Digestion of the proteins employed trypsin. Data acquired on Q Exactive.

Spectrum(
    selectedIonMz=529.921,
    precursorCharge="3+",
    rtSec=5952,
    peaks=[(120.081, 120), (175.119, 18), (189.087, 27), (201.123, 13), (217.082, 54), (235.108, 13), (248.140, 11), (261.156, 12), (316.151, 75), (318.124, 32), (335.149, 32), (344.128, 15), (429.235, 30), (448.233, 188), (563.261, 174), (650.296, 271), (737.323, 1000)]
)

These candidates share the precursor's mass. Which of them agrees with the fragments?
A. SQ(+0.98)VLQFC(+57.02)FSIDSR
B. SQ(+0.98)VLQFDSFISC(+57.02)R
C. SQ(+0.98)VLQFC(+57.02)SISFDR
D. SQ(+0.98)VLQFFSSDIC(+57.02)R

Answer: D, SQ(+0.98)VLQFFSSDIC(+57.02)R. Number of matched b and y ions: 4 for A, 5 for B, 4 for C and 9 for D.

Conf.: high, 98%
Peak labels: y1+ at 175.12; y2+ at 335.15; y3+ at 448.23; y4+ at 563.26; y5+ at 650.30; y6+ at 737.32; b2+ at 217.08; b3+ at 316.15; b4+ at 429.24; y2-NH3+ at 318.12; a2+ at 189.09; int. FS at 235.11; F immonium at 120.08